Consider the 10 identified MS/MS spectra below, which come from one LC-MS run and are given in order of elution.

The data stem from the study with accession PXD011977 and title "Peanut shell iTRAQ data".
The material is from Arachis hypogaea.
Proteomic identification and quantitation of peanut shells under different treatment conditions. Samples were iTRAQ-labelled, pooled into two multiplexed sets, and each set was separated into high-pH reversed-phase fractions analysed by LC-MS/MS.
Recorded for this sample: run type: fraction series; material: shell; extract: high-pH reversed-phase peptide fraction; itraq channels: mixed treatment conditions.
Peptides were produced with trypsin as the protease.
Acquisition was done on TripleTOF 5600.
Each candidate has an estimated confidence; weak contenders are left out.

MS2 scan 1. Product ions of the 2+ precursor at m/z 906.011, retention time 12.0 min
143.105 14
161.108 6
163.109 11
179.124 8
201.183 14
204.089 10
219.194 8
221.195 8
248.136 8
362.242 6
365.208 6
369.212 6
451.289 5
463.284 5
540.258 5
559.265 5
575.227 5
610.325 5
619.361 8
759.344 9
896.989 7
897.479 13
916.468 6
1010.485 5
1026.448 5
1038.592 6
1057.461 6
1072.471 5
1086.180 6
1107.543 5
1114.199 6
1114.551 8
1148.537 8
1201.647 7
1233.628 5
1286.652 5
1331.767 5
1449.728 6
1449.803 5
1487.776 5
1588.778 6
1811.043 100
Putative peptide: (itraq8)-GTFYGNYK(itraq8)PR
Match confidence: 0.90
Calculated monoisotopic mass: 1809.9987 Da | Intensity explained: 12% | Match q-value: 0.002
Identified fragments:
parent-17^2 897.479
y7 1201.647
parent-18^2 896.989
y6 1038.592
y9 1449.803
b2 463.284
b7 1107.543

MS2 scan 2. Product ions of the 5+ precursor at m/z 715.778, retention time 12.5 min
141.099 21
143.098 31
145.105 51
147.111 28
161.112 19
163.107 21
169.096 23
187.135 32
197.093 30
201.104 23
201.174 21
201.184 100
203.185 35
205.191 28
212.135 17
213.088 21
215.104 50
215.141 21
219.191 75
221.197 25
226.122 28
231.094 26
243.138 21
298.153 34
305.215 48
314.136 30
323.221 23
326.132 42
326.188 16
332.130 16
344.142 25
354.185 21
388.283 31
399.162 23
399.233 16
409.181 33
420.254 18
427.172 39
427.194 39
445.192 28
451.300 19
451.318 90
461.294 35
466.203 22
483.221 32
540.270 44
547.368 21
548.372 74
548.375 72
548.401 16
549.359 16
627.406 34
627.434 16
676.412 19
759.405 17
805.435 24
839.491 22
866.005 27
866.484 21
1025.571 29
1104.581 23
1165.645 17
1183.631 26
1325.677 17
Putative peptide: (ac)-ATETLEENK(itraq8)PQQEPPK(itraq8)PDADSAPK(itraq8)
Match confidence: 0.90
Calculated monoisotopic mass: 3573.8930 Da | Intensity explained: 29% | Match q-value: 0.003
Identified fragments:
y1 451.318
y2 548.372
b2 215.104
intact tag 305.215
b5-18 540.270
b3-18 326.132
internal-PQQE 483.221
b2-18 197.093
b4 445.192
y11^2 866.005
b3 344.142
internal-EENK(itraq8) 805.435
y8 1104.581
internal-PPK(itraq8)PD 839.491

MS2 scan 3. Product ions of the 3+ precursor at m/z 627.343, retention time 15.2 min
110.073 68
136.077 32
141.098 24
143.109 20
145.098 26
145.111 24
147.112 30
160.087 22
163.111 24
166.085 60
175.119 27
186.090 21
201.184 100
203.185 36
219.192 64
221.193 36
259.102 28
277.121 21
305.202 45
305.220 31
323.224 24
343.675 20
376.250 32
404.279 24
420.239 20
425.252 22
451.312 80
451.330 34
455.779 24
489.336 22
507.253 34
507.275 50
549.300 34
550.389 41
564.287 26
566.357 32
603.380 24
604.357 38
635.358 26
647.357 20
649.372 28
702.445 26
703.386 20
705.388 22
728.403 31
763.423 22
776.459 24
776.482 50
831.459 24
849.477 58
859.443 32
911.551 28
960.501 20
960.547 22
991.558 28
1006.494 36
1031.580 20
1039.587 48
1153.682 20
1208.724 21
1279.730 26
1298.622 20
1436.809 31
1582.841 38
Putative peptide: (itraq8)-ALNVEEAPSDVK(itraq8)
Match confidence: 0.90
Calculated monoisotopic mass: 1879.0512 Da | Intensity explained: 14% | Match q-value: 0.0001
Identified fragments:
y1 451.312
y2 550.389
b1 376.250
b4 702.445
b3 603.380
b2 489.336
b6 960.547
y5^2 425.252
b7 1031.580

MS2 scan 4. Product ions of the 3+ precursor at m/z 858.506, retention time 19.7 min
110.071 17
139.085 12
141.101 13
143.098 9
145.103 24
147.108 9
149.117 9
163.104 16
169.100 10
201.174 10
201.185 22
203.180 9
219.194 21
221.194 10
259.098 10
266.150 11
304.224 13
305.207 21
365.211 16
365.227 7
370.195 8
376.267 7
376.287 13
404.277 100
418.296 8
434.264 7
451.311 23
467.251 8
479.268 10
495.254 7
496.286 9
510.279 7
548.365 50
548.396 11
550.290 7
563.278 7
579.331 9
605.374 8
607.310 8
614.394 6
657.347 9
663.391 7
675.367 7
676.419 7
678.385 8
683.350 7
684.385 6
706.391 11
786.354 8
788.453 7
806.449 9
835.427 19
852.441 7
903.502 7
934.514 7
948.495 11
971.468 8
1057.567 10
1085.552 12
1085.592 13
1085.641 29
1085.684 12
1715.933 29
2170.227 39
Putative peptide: (itraq8)-VPPAVNQVELHPALQQPK(itraq8)
Match confidence: 0.90
Calculated monoisotopic mass: 2572.4951 Da | Intensity explained: 37% | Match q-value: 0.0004
Identified fragments:
b1 404.277
y2 548.365
y17 2170.227
y7 1085.641
y1 451.311
intact tag 305.207
immonium H 110.071
a1 376.287
y17^2 1085.592
internal-PPAVNQ 607.310
y3 676.419
y13^2 903.502

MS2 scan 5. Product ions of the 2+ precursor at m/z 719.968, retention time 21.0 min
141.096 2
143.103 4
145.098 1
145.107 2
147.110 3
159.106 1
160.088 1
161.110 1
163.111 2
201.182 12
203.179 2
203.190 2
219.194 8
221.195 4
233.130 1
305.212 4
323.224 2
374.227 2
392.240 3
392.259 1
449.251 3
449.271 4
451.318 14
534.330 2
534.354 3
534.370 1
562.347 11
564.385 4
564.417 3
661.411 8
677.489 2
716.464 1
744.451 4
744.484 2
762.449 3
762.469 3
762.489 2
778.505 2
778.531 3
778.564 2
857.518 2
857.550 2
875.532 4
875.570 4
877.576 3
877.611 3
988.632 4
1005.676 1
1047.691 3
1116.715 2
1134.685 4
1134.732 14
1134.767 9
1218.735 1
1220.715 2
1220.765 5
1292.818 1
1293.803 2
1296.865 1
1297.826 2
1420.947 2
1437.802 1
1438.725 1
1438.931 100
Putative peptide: (itraq8)-SGIVTIIK(itraq8)
Match confidence: 0.99
Calculated monoisotopic mass: 1437.9380 Da | Intensity explained: 22% | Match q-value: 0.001
Identified fragments:
y1 451.318
b3 562.347
b4 661.411
b7 988.632
intact tag 305.212
b2 449.271
b5-18 744.451
y4 778.531
a3 534.354
b1 392.240
b5 762.469
y5 877.611
y7 1047.691
b6-18 857.550
y3 677.489

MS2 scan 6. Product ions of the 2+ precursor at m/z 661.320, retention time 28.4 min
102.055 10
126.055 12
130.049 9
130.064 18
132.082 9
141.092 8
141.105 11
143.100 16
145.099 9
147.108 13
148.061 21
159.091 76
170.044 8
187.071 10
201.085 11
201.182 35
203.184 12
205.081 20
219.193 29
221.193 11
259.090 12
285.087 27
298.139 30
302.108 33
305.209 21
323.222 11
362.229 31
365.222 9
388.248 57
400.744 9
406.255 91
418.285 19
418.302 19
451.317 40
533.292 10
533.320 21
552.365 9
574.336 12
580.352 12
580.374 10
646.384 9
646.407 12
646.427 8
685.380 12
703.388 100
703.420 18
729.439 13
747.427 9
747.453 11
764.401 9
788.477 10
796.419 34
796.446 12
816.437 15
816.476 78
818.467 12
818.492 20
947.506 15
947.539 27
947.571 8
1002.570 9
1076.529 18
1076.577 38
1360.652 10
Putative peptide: (itraq8)-TPAELWDGE
Match confidence: 0.99
Calculated monoisotopic mass: 1320.6505 Da | Intensity explained: 37% | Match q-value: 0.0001
Identified fragments:
b4 703.388
b1 406.255
b5 816.476
immonium W 159.091
internal-PAE 298.139
y1 148.061
intact tag 305.209
y2 205.081
b4-18 685.380
immonium E 102.055
a5 788.477
y2-18 187.071
y1-18 130.049
b6 1002.570

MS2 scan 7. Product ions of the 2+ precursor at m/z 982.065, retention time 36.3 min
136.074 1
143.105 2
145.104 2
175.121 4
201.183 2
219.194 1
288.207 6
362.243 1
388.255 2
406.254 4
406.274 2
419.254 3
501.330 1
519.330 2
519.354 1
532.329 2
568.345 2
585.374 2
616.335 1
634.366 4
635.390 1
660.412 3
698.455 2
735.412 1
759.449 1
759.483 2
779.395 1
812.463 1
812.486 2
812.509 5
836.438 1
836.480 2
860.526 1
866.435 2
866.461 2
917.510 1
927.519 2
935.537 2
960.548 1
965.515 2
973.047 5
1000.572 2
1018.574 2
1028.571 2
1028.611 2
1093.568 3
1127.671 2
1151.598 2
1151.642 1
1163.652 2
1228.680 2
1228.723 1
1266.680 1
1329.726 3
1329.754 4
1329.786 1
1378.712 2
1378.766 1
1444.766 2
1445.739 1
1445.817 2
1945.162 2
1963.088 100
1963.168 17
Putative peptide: (itraq8)-TIDTTVTDNLPSIIR
Match confidence: 0.99
Calculated monoisotopic mass: 1962.0940 Da | Intensity explained: 65% | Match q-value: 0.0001
Identified fragments:
parent 1963.088
y2 288.207
y7 812.509
parent-18^2 973.047
b3 634.366
b1 406.254
y1 175.121
y12 1329.726
y11 1228.680
b6 935.537
y13 1444.766
b7-18 1018.574
b10 1378.712
b8 1151.598
y6 698.455
y5 585.374
y8 927.519
y9 1028.571
y5-17 568.345
b5 836.480
b2 519.354
b2-18 501.330
b4 735.412
b6-18 917.510

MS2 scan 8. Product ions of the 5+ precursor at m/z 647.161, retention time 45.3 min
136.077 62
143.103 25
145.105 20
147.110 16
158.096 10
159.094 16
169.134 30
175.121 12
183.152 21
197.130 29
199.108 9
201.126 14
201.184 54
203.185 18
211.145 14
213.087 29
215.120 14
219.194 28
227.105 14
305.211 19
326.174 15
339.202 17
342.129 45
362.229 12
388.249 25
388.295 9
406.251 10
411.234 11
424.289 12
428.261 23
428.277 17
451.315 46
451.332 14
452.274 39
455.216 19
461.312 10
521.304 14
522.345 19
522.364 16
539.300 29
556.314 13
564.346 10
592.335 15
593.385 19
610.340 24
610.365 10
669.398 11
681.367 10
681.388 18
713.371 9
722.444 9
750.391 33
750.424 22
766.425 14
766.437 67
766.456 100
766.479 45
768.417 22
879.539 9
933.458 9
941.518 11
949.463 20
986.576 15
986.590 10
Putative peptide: (itraq8)-FSAASYPDLEVK(itraq8)PVVNALEAAK(itraq8)
Match confidence: 0.90
Calculated monoisotopic mass: 3230.8319 Da | Intensity explained: 28% | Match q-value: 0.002
Identified fragments:
immonium Y 136.077
y1 451.315
b1 452.274
b2 539.300
b3 610.340
b5-18 750.424
b5 768.417
y3 593.385
intact tag 305.211
b4 681.388
y2 522.364
internal-PDLEVK(itraq8) 986.576
b3-18 592.335
b2-18 521.304
a1 424.289
y4 722.444

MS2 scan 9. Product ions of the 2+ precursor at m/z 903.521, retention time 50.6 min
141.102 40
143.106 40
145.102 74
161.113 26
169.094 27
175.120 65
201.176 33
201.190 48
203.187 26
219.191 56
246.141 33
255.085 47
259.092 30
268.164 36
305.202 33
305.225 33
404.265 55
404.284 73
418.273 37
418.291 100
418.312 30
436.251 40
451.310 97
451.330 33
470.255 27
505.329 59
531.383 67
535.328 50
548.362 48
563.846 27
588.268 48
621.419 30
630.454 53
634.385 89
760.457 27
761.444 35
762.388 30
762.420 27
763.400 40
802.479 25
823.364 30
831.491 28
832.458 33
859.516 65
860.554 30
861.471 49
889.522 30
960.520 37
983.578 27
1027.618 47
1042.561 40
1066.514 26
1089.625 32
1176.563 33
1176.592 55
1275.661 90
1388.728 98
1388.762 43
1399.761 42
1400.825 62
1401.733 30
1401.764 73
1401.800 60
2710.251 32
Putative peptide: (itraq8)-LLVSEELLPFGER
Match confidence: 0.90
Calculated monoisotopic mass: 1805.0242 Da | Intensity explained: 13% | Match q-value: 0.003
Identified fragments:
y11 1275.661
b2 531.383
y1 175.120
y10 1176.592
b3 630.454
y8 960.520

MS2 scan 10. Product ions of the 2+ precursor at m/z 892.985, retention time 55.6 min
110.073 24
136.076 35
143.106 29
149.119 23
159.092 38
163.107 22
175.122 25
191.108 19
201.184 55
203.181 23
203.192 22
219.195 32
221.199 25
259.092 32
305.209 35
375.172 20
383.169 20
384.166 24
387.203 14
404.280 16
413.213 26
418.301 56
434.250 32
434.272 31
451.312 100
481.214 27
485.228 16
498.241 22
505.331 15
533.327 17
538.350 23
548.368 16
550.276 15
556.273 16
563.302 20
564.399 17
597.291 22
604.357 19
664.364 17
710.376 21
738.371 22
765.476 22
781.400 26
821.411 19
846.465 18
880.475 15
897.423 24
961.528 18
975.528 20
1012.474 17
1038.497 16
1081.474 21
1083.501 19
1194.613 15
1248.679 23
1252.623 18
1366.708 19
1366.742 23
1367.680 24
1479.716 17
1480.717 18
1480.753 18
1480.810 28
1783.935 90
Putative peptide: (itraq8)-EVAELEFLMFPR
Match confidence: 0.90
Calculated monoisotopic mass: 1783.9485 Da | Intensity explained: 15% | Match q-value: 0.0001
Identified fragments:
intact tag 305.209
b1 434.250
y1 175.122
b6 975.528
b9 1366.708
b3 604.357
b5 846.465
y10 1252.623
b2 533.327
y4 550.276
a2 505.331